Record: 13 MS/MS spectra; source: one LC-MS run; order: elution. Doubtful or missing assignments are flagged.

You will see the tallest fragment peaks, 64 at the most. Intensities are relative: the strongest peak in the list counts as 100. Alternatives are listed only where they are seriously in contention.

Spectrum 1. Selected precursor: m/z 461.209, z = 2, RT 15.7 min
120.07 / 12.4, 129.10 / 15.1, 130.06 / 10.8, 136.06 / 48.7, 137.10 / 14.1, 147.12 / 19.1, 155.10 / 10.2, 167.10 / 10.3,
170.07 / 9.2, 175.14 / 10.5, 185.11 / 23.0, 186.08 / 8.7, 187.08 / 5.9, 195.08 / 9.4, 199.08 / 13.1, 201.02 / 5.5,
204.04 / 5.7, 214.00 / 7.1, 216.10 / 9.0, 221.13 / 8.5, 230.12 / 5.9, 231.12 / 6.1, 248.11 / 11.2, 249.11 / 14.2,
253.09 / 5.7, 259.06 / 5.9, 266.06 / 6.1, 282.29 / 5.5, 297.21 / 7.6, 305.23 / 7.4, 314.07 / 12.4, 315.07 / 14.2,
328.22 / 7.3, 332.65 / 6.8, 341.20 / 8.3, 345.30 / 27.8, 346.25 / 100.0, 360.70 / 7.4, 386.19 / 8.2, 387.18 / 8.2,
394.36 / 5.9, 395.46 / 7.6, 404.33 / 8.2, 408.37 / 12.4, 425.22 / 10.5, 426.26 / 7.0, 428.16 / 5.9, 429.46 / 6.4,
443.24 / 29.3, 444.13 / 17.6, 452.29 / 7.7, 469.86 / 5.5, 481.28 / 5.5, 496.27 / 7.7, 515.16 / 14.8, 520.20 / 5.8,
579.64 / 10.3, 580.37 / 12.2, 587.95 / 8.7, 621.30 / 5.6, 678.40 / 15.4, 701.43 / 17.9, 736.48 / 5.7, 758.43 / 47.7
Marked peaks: 167.10 y1-H2O | 185.11 y1 | 221.13 b2 | 452.29 precursor-H2O 2+ | 515.16 y4 | 701.43 y6 | 758.43 y7
Best match: YGGEAQMR[Label:13C(6)15N(4)]
ID confidence: 99%
Also possible: none
Neutral mass: 920.403 Da
Stretches of unproven order: G3-E4, A5-M7

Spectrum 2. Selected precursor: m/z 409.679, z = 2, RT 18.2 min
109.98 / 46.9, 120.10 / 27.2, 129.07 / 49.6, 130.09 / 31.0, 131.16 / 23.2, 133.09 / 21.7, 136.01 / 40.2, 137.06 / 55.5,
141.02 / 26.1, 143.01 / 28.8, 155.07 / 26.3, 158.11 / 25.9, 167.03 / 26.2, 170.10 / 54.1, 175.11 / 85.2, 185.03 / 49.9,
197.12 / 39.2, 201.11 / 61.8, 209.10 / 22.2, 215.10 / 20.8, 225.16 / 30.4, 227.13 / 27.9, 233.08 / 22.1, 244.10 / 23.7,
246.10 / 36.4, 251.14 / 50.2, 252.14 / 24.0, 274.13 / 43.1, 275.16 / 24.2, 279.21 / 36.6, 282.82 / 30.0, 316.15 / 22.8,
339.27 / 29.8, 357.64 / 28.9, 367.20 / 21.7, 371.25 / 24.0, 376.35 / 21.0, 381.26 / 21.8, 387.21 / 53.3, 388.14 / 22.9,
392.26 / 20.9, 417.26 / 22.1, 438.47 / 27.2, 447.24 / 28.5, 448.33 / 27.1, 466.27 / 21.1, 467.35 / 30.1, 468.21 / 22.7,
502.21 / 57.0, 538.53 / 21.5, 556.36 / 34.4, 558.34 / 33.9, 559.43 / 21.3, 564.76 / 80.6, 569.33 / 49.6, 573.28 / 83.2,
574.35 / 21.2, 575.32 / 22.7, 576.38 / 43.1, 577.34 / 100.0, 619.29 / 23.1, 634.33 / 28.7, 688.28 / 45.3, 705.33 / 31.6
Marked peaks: 185.03 y1 | 246.10 b2 | 316.15 y2 | 387.21 y3 | 502.21 y4 | 573.28 y5 | 574.35 y5 isotope | 634.33 b6
Best match: NMADAMR[Label:13C(6)15N(4)]
ID confidence: 85%
Also possible: other, probability 15%
Neutral mass: 817.343 Da
Stretches of unproven order: N1-M2

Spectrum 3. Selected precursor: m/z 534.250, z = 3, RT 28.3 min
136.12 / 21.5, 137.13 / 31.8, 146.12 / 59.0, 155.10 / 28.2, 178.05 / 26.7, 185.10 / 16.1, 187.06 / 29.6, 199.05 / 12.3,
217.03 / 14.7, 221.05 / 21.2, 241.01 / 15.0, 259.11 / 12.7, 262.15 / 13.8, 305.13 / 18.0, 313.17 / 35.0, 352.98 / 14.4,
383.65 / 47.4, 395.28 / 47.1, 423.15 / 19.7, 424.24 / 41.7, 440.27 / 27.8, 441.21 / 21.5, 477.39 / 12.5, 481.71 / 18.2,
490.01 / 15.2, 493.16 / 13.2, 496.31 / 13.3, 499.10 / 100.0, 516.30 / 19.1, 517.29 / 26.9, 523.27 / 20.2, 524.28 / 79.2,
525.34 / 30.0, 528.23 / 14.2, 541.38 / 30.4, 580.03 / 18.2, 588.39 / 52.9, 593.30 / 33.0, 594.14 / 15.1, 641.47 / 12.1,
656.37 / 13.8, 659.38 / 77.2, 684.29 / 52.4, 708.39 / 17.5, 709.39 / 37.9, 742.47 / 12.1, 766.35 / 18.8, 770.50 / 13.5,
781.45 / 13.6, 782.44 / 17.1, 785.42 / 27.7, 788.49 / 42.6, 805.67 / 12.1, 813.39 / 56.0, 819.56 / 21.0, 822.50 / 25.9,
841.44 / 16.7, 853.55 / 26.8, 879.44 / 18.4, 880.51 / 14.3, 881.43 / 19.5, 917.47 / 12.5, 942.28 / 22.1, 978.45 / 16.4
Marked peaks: 137.13 y1-H2O | 155.10 y1 | 313.17 y3 | 395.28 b3 | 424.24 y4-NH3 | 496.31 a4 | 524.28 b4 | 525.34 b4 isotope | 528.23 precursor-H2O 3+ | 588.39 y5 | 656.37 a5 | 659.38 y6 | 684.29 b5 | 788.49 y7 | 813.39 b6 | 917.47 y8
Best match: R[Label:13C(6)15N(4)]LDEC[Carbamidomethyl]EEAFQGTK[Label:13C(6)15N(2)]
ID confidence: 99%
Also possible: none
Neutral mass: 1599.728 Da
Stretches of unproven order: R1-D3, F9-Q10, G11-T12

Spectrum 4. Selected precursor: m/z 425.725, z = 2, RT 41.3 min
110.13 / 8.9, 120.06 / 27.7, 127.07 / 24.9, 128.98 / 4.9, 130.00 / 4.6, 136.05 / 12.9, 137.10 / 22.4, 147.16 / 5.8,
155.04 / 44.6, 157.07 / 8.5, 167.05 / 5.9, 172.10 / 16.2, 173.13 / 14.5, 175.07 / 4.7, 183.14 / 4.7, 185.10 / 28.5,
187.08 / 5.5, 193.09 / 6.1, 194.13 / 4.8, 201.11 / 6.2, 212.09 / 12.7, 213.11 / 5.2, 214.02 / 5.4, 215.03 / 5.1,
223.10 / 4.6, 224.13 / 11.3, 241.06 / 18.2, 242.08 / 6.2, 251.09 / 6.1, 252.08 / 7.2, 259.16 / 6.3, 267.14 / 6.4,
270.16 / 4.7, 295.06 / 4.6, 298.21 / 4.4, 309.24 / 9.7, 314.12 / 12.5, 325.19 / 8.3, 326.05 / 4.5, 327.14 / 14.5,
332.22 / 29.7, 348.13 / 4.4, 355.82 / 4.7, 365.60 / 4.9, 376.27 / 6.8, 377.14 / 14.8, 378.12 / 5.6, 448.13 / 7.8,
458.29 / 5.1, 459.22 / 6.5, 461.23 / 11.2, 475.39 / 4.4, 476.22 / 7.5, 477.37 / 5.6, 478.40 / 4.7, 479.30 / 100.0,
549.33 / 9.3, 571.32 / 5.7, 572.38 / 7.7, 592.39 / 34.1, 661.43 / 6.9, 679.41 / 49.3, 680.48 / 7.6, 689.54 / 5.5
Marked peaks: 120.06 imm F | 155.04 b2-NH3 | 172.10 b2 | 185.10 y1 | 241.06 b3-H2O | 259.16 b3 | 314.12 y2-H2O | 332.22 y2 | 461.23 y3-H2O | 479.30 y3 | 592.39 y4 | 661.43 y5-H2O | 679.41 y5 | 680.48 y5 isotope
Best match: GNSLFFR[Label:13C(6)15N(4)]
ID confidence: 99%
Also possible: none
Neutral mass: 849.435 Da
Stretches of unproven order: G1-N2

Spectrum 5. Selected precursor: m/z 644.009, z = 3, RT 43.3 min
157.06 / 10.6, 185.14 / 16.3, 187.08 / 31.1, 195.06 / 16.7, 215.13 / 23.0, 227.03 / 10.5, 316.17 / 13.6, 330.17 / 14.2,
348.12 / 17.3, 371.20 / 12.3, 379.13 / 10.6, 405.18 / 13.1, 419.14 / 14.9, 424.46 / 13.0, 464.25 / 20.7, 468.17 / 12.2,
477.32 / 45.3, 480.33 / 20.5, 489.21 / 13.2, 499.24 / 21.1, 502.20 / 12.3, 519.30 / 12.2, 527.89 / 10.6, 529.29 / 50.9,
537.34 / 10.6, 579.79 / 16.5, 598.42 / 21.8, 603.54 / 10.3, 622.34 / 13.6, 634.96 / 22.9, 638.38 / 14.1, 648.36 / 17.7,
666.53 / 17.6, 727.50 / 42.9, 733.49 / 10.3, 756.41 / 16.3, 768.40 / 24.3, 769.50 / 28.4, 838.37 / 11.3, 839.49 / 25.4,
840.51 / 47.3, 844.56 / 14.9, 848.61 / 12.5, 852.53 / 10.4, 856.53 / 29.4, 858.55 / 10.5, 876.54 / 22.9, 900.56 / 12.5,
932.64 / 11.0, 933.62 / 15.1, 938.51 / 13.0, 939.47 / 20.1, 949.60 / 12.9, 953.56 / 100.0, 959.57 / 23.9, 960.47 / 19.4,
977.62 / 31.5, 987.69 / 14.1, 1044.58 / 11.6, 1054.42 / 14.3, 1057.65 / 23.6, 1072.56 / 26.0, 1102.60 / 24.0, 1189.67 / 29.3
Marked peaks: 185.14 y1 | 215.13 a2 | 371.20 b3 or y3 | 477.32 y8 2+ | 480.33 b8-H2O 2+ | 499.24 y4 | 527.89 y9 2+ | 529.29 b9-H2O 2+ or b9-NH3 2+ | 537.34 b4 | 598.42 y5 | 648.36 b5-H2O | 727.50 y6 | 839.49 y7-NH3 | 844.56 y14 2+ | 856.53 y7 | 858.55 b7-H2O | 876.54 b7 | 953.56 y8 | 959.57 b8-H2O | 977.62 b8
Best match: ELQR[Label:13C(6)15N(4)]EPLTPEEVQSVR[Label:13C(6)15N(4)]
ID confidence: 99%
Also possible: none
Neutral mass: 1929.005 Da
Stretches of unproven order: E1-L2, Q3-R4, E5-L7, Q13-V15

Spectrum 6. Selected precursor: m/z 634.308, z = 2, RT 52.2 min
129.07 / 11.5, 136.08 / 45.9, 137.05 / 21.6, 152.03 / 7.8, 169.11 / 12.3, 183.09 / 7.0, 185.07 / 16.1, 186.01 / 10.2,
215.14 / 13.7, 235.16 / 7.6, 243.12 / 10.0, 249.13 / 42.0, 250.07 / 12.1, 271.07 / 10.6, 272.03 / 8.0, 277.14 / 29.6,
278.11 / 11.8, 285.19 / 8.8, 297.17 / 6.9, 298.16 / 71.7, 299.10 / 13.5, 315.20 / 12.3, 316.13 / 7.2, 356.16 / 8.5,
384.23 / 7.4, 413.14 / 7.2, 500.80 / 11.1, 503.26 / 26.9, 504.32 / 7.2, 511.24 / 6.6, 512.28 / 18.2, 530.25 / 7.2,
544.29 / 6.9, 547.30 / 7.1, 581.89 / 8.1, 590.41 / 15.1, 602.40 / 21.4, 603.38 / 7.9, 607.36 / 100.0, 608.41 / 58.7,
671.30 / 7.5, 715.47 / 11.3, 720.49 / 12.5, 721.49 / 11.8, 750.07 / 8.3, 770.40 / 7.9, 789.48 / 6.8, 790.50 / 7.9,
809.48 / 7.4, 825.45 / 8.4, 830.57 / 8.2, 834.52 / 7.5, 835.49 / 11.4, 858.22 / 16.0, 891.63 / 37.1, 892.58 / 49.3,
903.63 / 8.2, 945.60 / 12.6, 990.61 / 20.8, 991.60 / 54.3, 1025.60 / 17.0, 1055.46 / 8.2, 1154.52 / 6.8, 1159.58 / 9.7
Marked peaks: 215.14 a2 | 243.12 b2 | 297.17 b3-NH3 | 413.14 y7 2+ | 512.28 b5-H2O | 530.25 b5 | 607.36 y5 | 825.45 y7 | 1025.60 y9 | 1154.52 y10
Best match: LEAESMGFFTK[Label:13C(6)15N(2)]
ID confidence: 98%
Also possible: none
Neutral mass: 1266.601 Da
Stretches of unproven order: A3-E4, G7-K11

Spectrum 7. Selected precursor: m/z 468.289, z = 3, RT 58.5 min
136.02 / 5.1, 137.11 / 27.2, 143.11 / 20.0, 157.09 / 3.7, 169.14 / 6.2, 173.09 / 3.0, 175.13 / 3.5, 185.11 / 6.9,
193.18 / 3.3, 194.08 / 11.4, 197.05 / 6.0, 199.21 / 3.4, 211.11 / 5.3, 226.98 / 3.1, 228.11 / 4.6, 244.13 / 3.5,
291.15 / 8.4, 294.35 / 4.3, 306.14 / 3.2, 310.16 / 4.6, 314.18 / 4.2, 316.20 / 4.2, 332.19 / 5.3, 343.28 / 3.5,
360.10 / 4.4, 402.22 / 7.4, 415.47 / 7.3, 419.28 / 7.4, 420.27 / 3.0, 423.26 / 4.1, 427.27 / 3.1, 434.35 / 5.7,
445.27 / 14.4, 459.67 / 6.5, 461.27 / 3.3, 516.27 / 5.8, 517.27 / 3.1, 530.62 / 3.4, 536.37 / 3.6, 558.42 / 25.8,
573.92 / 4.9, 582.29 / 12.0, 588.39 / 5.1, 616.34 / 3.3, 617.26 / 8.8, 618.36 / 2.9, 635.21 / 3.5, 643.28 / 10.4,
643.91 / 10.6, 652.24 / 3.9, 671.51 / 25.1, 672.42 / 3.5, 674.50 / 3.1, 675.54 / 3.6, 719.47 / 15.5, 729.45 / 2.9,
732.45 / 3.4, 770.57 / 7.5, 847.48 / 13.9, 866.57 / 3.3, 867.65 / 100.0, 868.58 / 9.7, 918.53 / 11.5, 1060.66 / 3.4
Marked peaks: 185.11 y1 | 211.11 b2-NH3 | 228.11 b2 | 314.18 y2-H2O | 332.19 y2 | 343.28 b3 | 423.26 b8 2+ | 427.27 y3-H2O | 434.35 y7 2+ | 445.27 y3 | 558.42 y4 | 588.39 y10 2+ | 616.34 b6-NH3 | 671.51 y5 | 672.42 y5 isotope | 732.45 b7 | 770.57 y6 | 867.65 y7 | 868.58 y7 isotope | 1060.66 y9
Best match: VQDGK[Label:13C(6)15N(2)]PVILLFR[Label:13C(6)15N(4)]
ID confidence: 99%
Also possible: none
Neutral mass: 1401.845 Da
Stretches of unproven order: V1-Q2, G4-K5

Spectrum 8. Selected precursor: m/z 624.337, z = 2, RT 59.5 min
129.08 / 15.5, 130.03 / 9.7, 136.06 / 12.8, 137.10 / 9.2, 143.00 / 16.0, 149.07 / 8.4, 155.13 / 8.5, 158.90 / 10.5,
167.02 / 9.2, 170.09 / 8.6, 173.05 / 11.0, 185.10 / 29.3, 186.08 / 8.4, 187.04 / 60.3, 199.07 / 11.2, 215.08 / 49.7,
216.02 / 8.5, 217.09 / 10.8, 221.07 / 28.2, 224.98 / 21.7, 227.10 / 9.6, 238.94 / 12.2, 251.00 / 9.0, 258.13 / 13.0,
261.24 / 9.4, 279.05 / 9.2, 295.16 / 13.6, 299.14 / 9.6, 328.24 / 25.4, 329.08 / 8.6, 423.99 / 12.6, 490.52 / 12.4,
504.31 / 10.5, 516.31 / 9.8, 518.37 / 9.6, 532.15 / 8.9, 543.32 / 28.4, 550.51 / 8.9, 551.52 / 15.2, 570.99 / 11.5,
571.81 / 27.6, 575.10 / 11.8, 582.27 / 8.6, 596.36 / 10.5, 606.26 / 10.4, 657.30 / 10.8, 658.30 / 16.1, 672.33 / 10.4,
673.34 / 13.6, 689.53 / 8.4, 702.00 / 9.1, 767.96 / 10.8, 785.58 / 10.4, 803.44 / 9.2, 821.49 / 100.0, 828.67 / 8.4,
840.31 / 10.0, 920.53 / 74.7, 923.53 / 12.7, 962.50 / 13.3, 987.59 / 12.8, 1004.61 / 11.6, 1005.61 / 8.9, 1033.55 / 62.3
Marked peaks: 136.06 imm Y | 185.10 y1 | 187.04 a2 | 215.08 b2 | 328.24 b3 | 543.32 y4 | 658.30 y5 | 821.49 y6 | 920.53 y7 | 1033.55 y8
Best match: TLLVYDMNLR[Label:13C(6)15N(4)]
ID confidence: 99%
Also possible: none
Neutral mass: 1246.659 Da
Stretches of unproven order: T1-L2, M7-L9

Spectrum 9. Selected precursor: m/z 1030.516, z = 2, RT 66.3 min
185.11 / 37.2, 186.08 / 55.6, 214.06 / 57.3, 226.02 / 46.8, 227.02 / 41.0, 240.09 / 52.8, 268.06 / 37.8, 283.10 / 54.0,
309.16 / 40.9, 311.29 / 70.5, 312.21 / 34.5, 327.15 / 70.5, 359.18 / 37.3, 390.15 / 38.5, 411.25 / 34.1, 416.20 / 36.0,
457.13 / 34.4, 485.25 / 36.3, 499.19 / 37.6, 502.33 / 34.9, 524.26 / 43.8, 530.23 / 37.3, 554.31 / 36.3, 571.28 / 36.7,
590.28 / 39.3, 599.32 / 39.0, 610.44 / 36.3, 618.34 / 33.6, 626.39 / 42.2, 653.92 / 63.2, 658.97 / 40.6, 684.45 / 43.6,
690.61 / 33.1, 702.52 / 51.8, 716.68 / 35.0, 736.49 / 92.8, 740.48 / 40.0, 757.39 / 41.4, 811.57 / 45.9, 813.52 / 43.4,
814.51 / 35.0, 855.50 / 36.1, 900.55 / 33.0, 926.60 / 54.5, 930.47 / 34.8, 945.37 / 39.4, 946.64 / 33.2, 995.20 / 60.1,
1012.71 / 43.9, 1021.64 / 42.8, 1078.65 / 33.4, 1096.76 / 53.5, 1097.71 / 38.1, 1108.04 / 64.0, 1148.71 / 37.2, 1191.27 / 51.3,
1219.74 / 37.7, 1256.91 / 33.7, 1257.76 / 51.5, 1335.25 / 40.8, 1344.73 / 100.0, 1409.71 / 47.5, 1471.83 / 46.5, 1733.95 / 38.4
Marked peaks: 186.08 a2 | 214.06 b2 | 327.15 b3 | 530.23 y4 | 702.52 y6 | 900.55 b8 | 930.47 y8 | 1021.64 precursor-H2O 2+ | 1257.76 y11 | 1344.73 y12 | 1733.95 y15
Best match: NVIFEISPTEEVGDFEVK[Label:13C(6)15N(2)]
ID confidence: 90%
Also possible: none
Neutral mass: 2059.017 Da
Stretches of unproven order: N1-V2, F4-I6, T9-E10, E11-V12, G13-D14, F15-K18

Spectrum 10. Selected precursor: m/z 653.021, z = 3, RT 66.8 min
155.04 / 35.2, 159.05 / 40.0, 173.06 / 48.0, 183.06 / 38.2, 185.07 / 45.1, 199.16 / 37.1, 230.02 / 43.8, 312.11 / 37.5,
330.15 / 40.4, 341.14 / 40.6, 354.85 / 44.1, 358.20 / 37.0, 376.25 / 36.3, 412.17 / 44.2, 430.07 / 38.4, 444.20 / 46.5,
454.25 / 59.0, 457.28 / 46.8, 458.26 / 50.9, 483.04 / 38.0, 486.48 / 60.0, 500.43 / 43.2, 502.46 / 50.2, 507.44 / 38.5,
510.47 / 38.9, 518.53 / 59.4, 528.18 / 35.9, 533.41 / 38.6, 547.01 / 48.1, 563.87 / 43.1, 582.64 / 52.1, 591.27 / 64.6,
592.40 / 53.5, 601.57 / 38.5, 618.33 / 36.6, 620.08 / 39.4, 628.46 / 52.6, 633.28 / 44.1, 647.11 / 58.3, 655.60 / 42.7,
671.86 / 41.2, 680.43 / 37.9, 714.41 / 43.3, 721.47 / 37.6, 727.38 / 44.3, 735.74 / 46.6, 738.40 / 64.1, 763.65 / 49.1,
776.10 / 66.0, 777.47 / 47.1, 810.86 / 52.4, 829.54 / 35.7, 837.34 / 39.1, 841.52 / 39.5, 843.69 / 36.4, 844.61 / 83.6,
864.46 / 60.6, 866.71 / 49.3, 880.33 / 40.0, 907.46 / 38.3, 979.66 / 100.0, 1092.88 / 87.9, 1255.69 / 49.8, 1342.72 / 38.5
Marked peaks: 185.07 y1 | 230.02 b2 | 454.25 y4 | 547.01 y9 2+ | 591.27 y5 | 628.46 y10 2+ | 647.11 precursor-H2O 3+ | 671.86 y11 2+ | 735.74 y12 2+ | 738.40 y6 | 837.34 b15 2+ | 864.46 y15 2+ | 866.71 y7 | 979.66 y8 | 1255.69 y10 | 1342.72 y11
Best match: TQSGLQSYLLQFHGLVR[Label:13C(6)15N(4)]
ID confidence: 99%
Also possible: none
Neutral mass: 1956.041 Da
Stretches of unproven order: T1-Q2, S3-L5, G14-L15

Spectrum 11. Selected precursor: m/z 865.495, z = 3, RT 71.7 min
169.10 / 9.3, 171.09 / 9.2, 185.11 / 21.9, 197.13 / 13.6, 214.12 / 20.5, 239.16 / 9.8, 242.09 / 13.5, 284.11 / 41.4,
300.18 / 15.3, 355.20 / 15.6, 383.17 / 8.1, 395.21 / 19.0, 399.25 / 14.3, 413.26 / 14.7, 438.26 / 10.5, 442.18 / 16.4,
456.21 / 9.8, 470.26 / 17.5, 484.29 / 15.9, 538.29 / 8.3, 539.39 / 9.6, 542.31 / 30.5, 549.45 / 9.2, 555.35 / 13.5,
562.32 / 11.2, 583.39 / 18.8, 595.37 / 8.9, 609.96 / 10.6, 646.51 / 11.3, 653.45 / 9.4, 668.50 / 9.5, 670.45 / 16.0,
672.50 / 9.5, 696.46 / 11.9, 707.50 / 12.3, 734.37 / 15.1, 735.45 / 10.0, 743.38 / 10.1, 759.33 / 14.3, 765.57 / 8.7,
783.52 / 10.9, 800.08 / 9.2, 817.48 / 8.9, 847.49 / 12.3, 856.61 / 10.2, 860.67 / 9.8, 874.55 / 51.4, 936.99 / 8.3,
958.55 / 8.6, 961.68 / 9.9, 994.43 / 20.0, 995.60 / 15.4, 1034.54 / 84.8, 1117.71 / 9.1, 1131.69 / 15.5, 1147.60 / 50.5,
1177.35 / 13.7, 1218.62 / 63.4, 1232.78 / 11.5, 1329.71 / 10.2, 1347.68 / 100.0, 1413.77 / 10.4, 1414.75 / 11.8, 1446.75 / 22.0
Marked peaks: 214.12 a2 | 242.09 b2 | 438.26 b4 | 646.51 y6 | 759.33 y7 | 765.57 y15 2+ | 817.48 b16 2+ | 860.67 y8 | 958.55 y19 2+ | 961.68 y9 | 1131.69 y11 | 1177.35 y23 2+ | 1232.78 y12
Best match: QIPVLQTNNGPSLTGLTTIAAHLVK[Label:13C(6)15N(2)]
ID confidence: 90%
Also possible: none
Neutral mass: 2593.463 Da
Stretches of unproven order: Q1-I2, P3-V4, L5-Q6, T7-G10, P11-L13, G15-L16, A20-K25

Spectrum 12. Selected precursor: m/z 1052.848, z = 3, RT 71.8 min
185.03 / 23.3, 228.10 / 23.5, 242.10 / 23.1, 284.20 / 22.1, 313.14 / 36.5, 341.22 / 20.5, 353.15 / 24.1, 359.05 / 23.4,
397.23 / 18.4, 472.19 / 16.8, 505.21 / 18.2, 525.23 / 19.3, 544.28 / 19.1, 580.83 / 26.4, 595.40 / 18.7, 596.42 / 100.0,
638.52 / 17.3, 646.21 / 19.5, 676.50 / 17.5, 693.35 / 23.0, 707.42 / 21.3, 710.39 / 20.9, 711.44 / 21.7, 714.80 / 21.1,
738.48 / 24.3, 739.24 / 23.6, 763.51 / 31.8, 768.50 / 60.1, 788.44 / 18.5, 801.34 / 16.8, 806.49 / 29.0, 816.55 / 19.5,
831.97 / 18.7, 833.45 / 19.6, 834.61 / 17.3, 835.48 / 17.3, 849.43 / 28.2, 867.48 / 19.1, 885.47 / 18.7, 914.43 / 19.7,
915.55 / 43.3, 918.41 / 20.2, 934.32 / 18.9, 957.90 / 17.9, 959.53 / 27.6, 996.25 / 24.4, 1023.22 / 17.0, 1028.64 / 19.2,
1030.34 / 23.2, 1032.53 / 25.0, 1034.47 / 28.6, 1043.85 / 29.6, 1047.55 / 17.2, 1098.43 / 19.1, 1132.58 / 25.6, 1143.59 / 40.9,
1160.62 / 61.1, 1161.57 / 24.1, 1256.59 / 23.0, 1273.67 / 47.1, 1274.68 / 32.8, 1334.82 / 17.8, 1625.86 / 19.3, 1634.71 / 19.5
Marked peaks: none
Best match: unidentified
Neutral mass: 3155.522 Da

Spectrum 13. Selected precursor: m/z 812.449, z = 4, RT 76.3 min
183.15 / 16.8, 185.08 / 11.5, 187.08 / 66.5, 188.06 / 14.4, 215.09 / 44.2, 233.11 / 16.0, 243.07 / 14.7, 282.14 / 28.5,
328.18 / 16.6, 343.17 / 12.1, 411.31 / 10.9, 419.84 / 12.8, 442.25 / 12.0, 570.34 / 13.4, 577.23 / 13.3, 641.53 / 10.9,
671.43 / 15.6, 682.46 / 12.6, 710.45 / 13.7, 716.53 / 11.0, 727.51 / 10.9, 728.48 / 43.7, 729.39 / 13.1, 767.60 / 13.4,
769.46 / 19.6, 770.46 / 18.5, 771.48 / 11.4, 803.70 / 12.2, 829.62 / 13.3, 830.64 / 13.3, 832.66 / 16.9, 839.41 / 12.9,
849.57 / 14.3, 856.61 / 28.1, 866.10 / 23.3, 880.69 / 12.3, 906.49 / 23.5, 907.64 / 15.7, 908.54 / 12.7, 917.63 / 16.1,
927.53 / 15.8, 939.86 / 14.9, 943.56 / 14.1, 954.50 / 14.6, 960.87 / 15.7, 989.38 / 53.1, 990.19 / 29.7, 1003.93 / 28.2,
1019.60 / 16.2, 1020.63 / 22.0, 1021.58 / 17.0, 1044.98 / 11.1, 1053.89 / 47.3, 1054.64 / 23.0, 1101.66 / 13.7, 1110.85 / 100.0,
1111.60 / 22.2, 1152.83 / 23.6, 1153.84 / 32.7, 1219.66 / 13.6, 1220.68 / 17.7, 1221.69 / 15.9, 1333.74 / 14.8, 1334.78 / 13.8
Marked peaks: 185.08 y1 | 442.25 y3 | 570.34 y5 | 727.51 b14 2+ | 832.66 b16 2+ | 927.53 b9 | 954.50 y9 | 1053.89 y21 2+
Best match: VR[Label:13C(6)15N(4)]SSTSPTTNVLLSPLSVATALSALSLGAEQR[Label:13C(6)15N(4)]
ID confidence: 75%
Also possible: other, probability 25%
Neutral mass: 3245.767 Da

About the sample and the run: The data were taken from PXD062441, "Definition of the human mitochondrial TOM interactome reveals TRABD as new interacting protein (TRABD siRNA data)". The material is from Homo sapiens. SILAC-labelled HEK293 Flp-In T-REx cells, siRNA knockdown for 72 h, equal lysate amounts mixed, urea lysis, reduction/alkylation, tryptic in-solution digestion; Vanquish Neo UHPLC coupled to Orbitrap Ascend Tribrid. Enzyme used for proteolysis: trypsin. These are HCD spectra acquired on Orbitrap Ascend. Fragment masses are of low resolution, good to about 0.5 m/z.